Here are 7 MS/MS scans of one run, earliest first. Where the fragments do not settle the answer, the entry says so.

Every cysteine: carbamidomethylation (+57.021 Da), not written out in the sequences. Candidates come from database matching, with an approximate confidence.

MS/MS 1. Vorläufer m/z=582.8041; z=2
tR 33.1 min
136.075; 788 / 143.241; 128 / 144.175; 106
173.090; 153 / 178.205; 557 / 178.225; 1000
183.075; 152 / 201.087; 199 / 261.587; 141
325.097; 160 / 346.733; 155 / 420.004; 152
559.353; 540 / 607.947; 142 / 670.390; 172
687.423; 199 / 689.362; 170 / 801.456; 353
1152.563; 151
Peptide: EAYNQGLK(gg)K
Chance of being right: 0.70
Also possible: EAYNQGLKK(gg) - 0.30
The fragments leave the site open.
Peak identities for the leading candidate: 136.08 = immonium Y; 173.09 = a2; 183.08 = b2-H2O; 201.09 = b2; 559.35 = y4; 670.39 = y5-NH3; 687.42 = y5; 801.46 = y6

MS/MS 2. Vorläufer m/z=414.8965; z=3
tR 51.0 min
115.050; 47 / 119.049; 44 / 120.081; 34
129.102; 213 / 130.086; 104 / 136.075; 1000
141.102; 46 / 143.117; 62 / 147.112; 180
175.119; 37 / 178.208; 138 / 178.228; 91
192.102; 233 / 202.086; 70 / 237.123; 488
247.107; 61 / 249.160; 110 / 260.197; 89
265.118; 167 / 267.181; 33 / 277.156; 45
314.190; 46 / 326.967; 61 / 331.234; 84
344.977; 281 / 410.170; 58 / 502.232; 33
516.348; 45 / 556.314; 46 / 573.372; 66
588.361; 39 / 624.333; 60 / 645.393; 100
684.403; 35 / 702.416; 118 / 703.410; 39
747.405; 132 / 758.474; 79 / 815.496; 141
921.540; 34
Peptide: YTYLEK(gg)AIK
Chance of being right: 0.99
Theoretical neutral mass: 1241.6656 Da; Error: +1.7 ppm; Bonds covered: 7 of 8
Peak identities: 129.10 = y1-H2O; 130.09 = y1-NH3; 136.08 = immonium Y; 147.11 = y1; 237.12 = a2; 247.11 = b2-H2O; 249.16 = internal-YL-CO; 260.20 = y2; 265.12 = b2; 277.16 = internal-YL; 331.23 = y3; 410.17 = b3-H2O; 573.37 = y4; 684.40 = y5-H2O; 702.42 = y5; 815.50 = y6

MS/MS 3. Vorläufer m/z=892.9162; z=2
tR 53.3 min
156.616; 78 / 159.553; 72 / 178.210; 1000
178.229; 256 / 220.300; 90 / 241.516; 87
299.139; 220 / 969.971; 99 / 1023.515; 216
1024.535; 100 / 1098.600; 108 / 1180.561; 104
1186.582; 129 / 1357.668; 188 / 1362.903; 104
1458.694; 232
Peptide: YYTGNYDQYVK(gg)TR
Chance of being right: 0.90
Theoretical neutral mass: 1783.8166 Da; Error: +0.7 ppm; Bonds covered: 4 of 12
Peak identities: 299.14 = a2; 1023.52 = y7; 1186.58 = y8; 1357.67 = y10; 1458.69 = y11

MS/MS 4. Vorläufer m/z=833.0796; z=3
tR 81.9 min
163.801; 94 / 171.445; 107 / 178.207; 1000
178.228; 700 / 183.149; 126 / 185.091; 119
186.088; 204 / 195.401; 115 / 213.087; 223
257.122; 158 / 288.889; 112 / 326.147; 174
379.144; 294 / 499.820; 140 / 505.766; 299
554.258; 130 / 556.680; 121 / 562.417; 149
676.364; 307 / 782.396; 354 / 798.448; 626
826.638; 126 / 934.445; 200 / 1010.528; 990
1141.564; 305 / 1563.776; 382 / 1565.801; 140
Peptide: ANASICFAVPDPLMPDPSK(gg)QPK
Chance of being right: 0.85
Also possible: ANASICFAVPDPLMPDPSKQPK(gg) - 0.05
The fragments leave the site open.
Theoretical neutral mass: 2496.2141 Da; Error: +1.1 ppm; Bonds covered: 7 of 21
Peak identities for the leading candidate: 185.09 = internal-PS; 186.09 = b2; 213.09 = internal-PD; 257.12 = b3; 326.15 = b4-H2O; 379.14 = internal-CFA; 505.77 = y8(2+); 676.36 = y11(2+); 782.40 = y13(2+); 798.45 = y6; 934.45 = b9; 1010.53 = y8; 1141.56 = y9; 1563.78 = y13

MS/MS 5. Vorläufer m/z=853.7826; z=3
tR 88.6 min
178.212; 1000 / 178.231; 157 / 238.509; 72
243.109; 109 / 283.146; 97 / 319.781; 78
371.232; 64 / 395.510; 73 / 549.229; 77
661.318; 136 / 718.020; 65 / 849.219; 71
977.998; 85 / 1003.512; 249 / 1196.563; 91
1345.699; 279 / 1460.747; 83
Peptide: ANGIVVPSTIFDPSELQDLSSK(gg)K
Chance of being right: 0.50
Also possible: ANGIVVPSTIFDPSELQDLSSKK(gg) - 0.05
The fragments leave the site open.
Peak identities for the leading candidate: 243.11 = b3; 661.32 = internal-PSTIFD; 1003.51 = y17(2+); 1345.70 = y11; 1460.75 = y12

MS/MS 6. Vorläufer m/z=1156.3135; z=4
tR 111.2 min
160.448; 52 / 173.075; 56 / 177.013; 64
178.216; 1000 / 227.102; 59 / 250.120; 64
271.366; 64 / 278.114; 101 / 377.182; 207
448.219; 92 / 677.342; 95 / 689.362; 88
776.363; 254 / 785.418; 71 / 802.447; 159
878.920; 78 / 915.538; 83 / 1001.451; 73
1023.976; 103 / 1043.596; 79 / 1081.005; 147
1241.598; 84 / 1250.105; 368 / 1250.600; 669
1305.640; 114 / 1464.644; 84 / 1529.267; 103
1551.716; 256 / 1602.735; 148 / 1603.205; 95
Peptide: NYVALQILQQTFFEGDQQPEIIFGSGFPK(gg)DQEYTQLCR
Chance of being right: 0.90
Theoretical neutral mass: 4621.2224 Da; Error: +0.5 ppm; Bonds covered: 11 of 37
Peak identities: 227.10 = internal-PE; 250.12 = a2; 278.11 = b2; 377.18 = b3; 448.22 = b4; 677.34 = y5; 689.36 = b6; 776.36 = y11(2+); 785.42 = b7-NH3; 802.45 = b7; 915.54 = b8; 1023.98 = y16(2+); 1043.60 = b9; 1241.60 = y20-NH3(2+); 1250.11 = y20(2+); 1250.60 = y20(2+) iso1; 1551.72 = y11

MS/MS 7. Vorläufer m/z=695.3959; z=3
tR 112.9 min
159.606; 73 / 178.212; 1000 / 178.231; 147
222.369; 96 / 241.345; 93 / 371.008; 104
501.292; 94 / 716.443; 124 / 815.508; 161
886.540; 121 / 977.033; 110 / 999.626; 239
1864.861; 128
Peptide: ETSGNLEQLLLAVVK(gg)SIR
Chance of being right: 0.60
Peak identities: 716.44 = y5; 815.51 = y6; 886.54 = y7; 999.63 = y8

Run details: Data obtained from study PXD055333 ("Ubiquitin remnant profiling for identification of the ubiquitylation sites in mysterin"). The sample under study is from Homo sapiens. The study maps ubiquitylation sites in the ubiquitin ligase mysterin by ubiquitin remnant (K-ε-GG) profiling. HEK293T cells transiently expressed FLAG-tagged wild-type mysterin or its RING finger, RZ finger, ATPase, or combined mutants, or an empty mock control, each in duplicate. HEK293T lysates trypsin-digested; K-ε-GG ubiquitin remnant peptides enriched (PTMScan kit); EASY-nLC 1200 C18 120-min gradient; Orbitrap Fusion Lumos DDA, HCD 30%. Recorded for this sample: strain: HEK293T; material: cells; genotype: mysterin RING finger mutant (H4014N) overexpression; extract: K-ε-GG ubiquitin remnant peptide enrichment. Digestion enzyme: trypsin. Acquired on Orbitrap Fusion Lumos with HCD.